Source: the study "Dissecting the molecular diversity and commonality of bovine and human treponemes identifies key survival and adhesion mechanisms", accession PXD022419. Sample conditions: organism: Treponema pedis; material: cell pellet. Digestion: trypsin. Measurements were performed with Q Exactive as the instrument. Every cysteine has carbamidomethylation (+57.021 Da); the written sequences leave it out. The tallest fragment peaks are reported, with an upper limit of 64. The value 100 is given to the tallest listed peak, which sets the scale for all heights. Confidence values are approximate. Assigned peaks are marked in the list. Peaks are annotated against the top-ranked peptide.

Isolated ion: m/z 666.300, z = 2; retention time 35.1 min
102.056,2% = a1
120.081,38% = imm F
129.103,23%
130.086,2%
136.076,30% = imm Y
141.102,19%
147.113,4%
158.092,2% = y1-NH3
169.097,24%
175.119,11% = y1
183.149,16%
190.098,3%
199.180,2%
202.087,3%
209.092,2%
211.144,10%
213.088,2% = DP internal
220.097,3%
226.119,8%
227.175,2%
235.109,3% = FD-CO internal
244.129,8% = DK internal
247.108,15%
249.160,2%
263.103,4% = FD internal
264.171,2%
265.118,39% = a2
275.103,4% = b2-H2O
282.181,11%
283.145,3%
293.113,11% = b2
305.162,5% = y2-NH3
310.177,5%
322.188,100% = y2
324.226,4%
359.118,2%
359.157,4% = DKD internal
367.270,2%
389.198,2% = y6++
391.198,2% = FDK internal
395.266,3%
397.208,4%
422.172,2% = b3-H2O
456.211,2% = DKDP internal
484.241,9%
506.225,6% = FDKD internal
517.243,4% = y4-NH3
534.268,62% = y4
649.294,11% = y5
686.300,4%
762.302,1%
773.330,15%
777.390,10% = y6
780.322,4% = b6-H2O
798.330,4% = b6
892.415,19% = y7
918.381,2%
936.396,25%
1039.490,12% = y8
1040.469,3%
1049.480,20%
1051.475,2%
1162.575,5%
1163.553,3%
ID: EYFDKDPDFR (75%)
Neutral mass: 1330.585 Da